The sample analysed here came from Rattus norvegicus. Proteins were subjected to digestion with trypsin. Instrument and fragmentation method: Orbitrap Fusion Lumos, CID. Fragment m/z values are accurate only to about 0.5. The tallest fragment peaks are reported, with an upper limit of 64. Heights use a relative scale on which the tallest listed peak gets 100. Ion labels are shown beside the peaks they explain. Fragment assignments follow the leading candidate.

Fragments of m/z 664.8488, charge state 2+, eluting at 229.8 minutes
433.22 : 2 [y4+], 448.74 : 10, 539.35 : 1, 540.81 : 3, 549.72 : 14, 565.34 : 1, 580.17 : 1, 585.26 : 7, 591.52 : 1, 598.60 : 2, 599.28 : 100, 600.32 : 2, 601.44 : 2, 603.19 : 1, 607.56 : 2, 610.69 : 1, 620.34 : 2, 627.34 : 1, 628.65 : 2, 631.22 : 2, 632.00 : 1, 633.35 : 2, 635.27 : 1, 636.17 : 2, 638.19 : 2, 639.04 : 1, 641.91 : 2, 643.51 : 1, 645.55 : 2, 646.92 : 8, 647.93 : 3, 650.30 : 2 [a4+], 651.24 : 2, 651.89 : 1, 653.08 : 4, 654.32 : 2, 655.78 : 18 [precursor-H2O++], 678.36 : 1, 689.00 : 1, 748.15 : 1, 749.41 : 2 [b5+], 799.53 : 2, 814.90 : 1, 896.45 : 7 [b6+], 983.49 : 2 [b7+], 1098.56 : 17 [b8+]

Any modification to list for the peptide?
Yes. To be listed: a TMT 6/10/11-plex tag on the N-terminus.

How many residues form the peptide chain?
Residue count: 10.

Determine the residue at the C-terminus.
L/I, leucine or isoleucine.

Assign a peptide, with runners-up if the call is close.
(tmt)-YGVEAFSDVL
Confidence: 99%

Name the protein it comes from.
17-beta-hydroxysteroid dehydrogenase type 6 (Hsd17b6, O54753), residues 181 to 190; the same sequence is also encoded elsewhere (other genes: 2).

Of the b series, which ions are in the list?
b5, b6, b7 and b8.

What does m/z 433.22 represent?
mz=433.22; ion=y4+; description=the last 4 residues (SDVL), charge 1+